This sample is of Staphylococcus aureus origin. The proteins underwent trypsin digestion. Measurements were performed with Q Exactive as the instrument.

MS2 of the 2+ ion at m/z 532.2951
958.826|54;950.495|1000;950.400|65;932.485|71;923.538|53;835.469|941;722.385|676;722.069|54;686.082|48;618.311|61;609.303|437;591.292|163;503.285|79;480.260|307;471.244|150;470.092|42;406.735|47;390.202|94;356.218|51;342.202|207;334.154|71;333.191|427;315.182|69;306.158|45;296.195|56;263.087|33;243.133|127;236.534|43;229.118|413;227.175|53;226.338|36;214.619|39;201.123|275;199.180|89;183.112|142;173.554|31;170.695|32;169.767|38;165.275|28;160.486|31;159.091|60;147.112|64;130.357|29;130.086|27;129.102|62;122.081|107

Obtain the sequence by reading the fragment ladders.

The 2+ precursor at m/z 532.2951 corresponds to a neutral mass of 1062.576 Da.

y ladder as read from the C-terminus, with water plus a proton (19.018) as the base:
y1 147.112: +128.094 = K
y2 333.191: +186.079 = W
y3 480.260: +147.069 = F
y4 609.303: +129.043 = E
y5 722.385: +113.082 = L/I
y6 835.469: +113.084 = L/I
y7 950.495: +115.026 = D
From the last y ion to the whole peptide (MH+): 113.09 = L/I

b ions in order from the N-terminus, measured from a proton (1.007):
b2 229.118: +228.111 = a gap that fits D + L/I, or E + V, or M + P (order open)
b3 342.202: +113.084 = L/I

The match is the peptide IDLLEFWK. Its calculated mass is 1062.575 Da. Caveat: nothing in these steps tells L from I.

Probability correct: 0.99
Peak assignments: {"y7": 950.50, "y6": 835.47, "y5": 722.39, "y4": 609.30, "y2": 333.19, "b2": 229.12, "y3": 480.26, "a2": 201.12, "b3": 342.20, "y4-H2O": 591.29, "int(DLLE)": 471.24, "int(LE)": 243.13, "int(LEF)": 390.20, "int(LL-CO)": 199.18, "int(LLEF)": 503.29, "int(FW)": 334.15, "y7-H2O": 932.49, "y2-H2O": 315.18, "y1": 147.11, "y1-H2O": 129.10, "imm W": 159.09, "int(LL)": 227.18, "int(LLE)": 356.22, "int(FW-CO)": 306.16, "y1-NH3": 130.09}